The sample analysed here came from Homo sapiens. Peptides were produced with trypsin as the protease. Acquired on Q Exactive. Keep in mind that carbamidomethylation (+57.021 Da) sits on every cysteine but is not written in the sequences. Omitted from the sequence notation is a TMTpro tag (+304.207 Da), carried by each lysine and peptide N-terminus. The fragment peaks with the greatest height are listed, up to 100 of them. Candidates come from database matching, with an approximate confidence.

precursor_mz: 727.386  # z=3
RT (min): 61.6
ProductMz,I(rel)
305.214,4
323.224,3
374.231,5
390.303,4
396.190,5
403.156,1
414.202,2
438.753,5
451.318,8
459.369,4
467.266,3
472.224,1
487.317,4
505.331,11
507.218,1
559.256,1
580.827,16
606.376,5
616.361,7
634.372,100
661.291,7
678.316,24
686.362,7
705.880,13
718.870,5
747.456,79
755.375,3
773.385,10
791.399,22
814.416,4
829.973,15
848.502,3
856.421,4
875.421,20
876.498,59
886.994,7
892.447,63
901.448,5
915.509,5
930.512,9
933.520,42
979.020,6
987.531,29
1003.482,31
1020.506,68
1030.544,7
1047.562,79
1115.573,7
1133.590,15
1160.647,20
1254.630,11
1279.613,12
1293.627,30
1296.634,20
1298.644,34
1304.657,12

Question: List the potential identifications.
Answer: ISELEGNLQTLRNSNST
Posterior probability: 99%
Could also be: none

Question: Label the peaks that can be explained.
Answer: 305.214: whole tag, 390.303: a1, 403.156: int. NSNS, 472.224: int. RNSN, 487.317: b2-H2O, 505.331: b2, 606.376: a3, 616.361: b3-H2O, 634.372: b3, 661.291: y6-NH3, 678.316: y6, 747.456: b4, 773.385: y7-H2O, 791.399: y7, 829.973: b12(2+), 848.502: a5, 875.421: y8-NH3, 876.498: b5, 886.994: b13(2+), 892.447: y8, 915.509: b6-H2O, 930.512: b14(2+), 933.520: b6, 979.020: b15-NH3(2+), 987.531: b15(2+), 1003.482: y9-NH3, 1020.506: y9, 1030.544: b7-NH3, 1047.562: b7, 1115.573: y10-H2O, 1133.590: y10, 1160.647: b8, 1304.657: y12

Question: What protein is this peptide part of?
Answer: Neurabin-2 (PPP1R9B, Q96SB3), residues 801 to 817.

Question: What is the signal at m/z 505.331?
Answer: Identity of m/z 505.331: b2 - the first 2 residues (IS), charge 1+.

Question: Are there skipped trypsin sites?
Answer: Missed cleavages: 1; C-terminal to R12.

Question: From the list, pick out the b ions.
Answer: b2, b3, b4, b5, b6, b7, b8, b12, b13, b14 and b15.